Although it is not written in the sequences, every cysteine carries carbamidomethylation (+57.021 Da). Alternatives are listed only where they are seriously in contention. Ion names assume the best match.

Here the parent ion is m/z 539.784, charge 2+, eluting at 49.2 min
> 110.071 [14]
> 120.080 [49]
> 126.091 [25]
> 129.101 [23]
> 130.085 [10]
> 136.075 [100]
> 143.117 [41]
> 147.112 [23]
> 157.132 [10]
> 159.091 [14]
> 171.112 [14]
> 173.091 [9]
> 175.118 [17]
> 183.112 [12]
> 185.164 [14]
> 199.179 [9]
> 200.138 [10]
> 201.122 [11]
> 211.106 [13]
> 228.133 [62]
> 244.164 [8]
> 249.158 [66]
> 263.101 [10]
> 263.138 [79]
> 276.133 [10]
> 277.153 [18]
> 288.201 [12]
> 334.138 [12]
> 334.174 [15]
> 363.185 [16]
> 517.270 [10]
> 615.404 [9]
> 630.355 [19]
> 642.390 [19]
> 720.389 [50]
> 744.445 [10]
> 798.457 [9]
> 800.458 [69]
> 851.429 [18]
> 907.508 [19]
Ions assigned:
147.112: y1+ +K
363.185: y3+ +SE
720.389: y6+ +PFI
851.429: y7+ +M
228.133: b2+ +LN
129.101: y1-H2O+
130.085: y1-NH3+
211.106: b2-NH3+
200.138: a2+
120.080: immonium F
Top candidate: LNMPFISEK
Assignment confidence: almost certain, 99%
Modified residues: none
Chemical formula: C49H79N11O14S
Calculated monoisotopic mass: 1077.5529 Da
Cleavages seen: 4 of 8
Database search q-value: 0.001
Observed mass: 1077.553 Da

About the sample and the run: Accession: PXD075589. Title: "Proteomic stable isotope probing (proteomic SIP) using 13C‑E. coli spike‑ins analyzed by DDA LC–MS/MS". Sample conditions: organism: mouse gut microbiome with Escherichia coli spike-in; material: feces peptides spiked with E. coli peptides; treatment: 13C-labeled E. coli peptide spike-in; dose: 50 atom% 13C. Proteins were cut into peptides with trypsin. These are HCD spectra acquired on Orbitrap Fusion.